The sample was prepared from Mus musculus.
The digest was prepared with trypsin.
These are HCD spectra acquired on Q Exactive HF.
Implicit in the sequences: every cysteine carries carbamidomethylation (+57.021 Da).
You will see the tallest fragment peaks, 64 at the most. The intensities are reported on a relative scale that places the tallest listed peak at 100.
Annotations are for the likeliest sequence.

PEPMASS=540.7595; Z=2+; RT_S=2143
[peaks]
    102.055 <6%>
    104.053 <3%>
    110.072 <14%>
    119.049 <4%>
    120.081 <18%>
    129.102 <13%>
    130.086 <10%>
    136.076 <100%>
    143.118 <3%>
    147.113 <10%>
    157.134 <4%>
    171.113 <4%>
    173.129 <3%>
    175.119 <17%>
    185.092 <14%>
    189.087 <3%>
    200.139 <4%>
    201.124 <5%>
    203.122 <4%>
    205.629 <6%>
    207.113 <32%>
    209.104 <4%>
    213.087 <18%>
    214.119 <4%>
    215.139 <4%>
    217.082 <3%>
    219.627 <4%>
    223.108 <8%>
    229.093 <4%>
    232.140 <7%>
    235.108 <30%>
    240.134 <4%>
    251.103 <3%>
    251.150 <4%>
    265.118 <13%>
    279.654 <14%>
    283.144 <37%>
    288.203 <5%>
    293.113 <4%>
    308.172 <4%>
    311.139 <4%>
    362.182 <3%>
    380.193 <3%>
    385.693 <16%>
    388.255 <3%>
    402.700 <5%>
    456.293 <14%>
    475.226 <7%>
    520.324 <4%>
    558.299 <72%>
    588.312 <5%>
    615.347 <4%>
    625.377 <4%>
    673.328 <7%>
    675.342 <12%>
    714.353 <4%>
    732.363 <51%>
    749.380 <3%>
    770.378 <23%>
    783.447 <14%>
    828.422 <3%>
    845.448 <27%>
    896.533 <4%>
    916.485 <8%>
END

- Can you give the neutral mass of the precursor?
  (m/z − 1.00728) × 2 = 1079.504 Da.

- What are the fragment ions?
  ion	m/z
y1 +R	175.119
y2 +G	232.140
y5 +PTQ	558.299
y5^2+	279.654
y6 +D	673.328
y7 +P	770.378
y7^2+	385.693
b2 +YF	311.139
a2	283.144
a3	380.193
internal PD-28	185.092
internal PD	213.087
immonium F	120.081
immonium Y	136.076

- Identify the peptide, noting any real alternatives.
  1) YFPDPTQGR: 99%
Likely interfering peptide: YAIGSLNEGR [z=2] - b2 235.108, y4 475.226, y5 588.312, y6 675.342, y7 732.363, y8 845.448, y9 916.485